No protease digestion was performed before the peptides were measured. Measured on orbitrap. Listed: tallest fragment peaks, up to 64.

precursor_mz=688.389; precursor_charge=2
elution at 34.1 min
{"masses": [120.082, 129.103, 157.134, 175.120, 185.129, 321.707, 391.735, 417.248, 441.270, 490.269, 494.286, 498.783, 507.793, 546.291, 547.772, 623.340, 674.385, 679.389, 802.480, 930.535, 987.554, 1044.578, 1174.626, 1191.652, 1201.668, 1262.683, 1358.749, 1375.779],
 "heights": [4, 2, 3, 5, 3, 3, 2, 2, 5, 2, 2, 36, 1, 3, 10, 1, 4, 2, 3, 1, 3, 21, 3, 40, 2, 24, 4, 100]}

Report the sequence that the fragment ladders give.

Neutral mass 1374.763 Da (precursor m/z 688.389, 2+).

y series | from C-terminus | start H2O + H+ (19.018):
y1 175.120: +156.102 = R
y3 417.248: +242.128 = a gap that may be E + L/I, or K + N (this step gives no order)
y4 546.291: +129.043 = E
y5 674.385: +128.094 = K
y6 802.480: +128.095 = K
y7 930.535: +128.055 = Q
y8 987.554: +57.019 = G
y9 1044.578: +57.024 = G
y10 1191.652: +147.074 = F
y11 1262.683: +71.031 = A
Delta (MH+ - last y): 113.09 = L/I

We read the b series from the N-terminus, starting from a proton (1.007):
b2 185.129: +184.122 = a gap that may be A + L/I (this step gives no order)
b? 1201.668: +1016.539 = a stretch of undetermined residues
Last b ion to whole peptide (MH+, less water): 156.09 = R

These singly charged ions give only part of the sequence: LAFGGQKKE[gap 242.128]R. Mass does not tell L from I, so L stands for either.

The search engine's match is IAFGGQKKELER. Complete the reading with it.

- LE: calculated 242.127, observed 242.128
Its calculated mass is 1374.762 Da, and the precursor gives 1374.763.

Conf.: very strong, 99%
Peaks accounted for:
ion	m/z
prec	1375.779
y10	1191.652
y11	1262.683
y9	1044.578
y1	175.120
y5	674.385
immonium F	120.082
b2	185.129
y6	802.480
y4	546.291
a2	157.134
y10-17	1174.626
y8	987.554
prec-18^2+	679.389
y3	417.248
y8^2+	494.286
b11	1201.668
y7	930.535
y11-17^2+	623.340